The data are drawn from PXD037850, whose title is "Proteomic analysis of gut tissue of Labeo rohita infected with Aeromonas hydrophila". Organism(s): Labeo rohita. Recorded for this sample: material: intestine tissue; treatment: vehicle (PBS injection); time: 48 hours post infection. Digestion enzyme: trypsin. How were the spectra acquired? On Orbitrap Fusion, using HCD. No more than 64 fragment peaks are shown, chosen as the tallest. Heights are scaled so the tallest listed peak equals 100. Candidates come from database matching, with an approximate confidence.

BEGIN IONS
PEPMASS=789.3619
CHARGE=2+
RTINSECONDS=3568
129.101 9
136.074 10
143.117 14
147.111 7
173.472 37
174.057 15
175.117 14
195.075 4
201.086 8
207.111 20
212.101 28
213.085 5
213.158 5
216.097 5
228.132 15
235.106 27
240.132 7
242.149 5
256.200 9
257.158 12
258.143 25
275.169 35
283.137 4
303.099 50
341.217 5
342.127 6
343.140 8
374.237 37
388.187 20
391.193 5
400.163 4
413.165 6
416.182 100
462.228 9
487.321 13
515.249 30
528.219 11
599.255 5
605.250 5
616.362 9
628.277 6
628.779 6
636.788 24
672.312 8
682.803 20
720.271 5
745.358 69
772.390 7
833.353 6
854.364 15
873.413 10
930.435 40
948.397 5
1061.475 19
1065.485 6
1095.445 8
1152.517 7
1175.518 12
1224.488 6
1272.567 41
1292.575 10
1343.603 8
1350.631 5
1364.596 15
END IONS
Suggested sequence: AYAPNMGQPWATDR
Confidence: high
Alternative assignments: -
Modified residues: none
Error: -0.0 ppm
Explained intensity: 36%
Backbone bonds with an ion: 10 of 13
Taxon: Labeo rohita
Measured neutral mass: 1576.709 Da
Fragment ions:
| m/z | ion |
|---|---|
| 175.117 | y_1 |
| 391.193 | y_3 |
| 462.228 | y_4 |
| 745.358 | y_6 |
| 873.413 | y_7 |
| 930.435 | y_8 |
| 1061.475 | y_9 |
| 1175.518 | y_10 |
| 1272.567 | y_11 |
| 636.788 | y_11++ |
| 1343.603 | y_12 |
| 672.312 | y_12++ |
| 235.106 | b_2 |
| 833.353 | b_8 |
| 628.277 | y_11-NH3++ |
| 207.111 | a_2 |
| 283.137 | internal APN |
| 343.140 | internal PNM |
| 400.163 | internal PNMG |
| 528.219 | internal PNMGQ |
| 136.074 | imm Y |
| 628.779 | y_11-NH3++ M+1 |